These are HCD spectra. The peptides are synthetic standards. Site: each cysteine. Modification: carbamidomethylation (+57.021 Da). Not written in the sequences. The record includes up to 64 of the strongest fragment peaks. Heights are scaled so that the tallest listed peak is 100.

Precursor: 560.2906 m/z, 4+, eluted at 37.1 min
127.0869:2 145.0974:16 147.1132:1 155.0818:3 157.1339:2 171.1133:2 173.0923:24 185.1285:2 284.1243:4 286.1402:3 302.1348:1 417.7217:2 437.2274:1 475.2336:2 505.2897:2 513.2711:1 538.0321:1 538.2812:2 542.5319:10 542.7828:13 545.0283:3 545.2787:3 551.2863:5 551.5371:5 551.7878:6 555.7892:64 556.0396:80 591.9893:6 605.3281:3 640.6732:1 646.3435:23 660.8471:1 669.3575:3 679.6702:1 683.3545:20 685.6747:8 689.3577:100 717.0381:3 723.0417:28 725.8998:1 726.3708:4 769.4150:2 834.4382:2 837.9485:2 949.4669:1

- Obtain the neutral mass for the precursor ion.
  With 1.00728 as the proton mass, (m/z − 1.00728) × 4 = 2237.133 Da.

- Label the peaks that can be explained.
  147.1132 y1, 505.2897 y8²⁺, 605.3281 y10²⁺, 669.3575 y11²⁺, 725.8998 y12²⁺, 769.4150 y13²⁺, 837.9485 y14²⁺, 591.9893 y15³⁺, 646.3435 y16³⁺, 689.3577 y17³⁺, 723.0417 y18³⁺, 542.5319 y18⁴⁺, 173.0923 b2, 302.1348 b3, 660.8471 y11-NH3²⁺, 155.0818 b2-H2O, 284.1243 b3-H2O, 145.0974 a2, 555.7892 precursor-H2O⁴⁺, 556.0396 precursor-NH3⁴⁺, 542.7828 y18⁴⁺ isotope

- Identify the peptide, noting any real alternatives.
  ATEYVHSLQAEEHQLLLEK, confident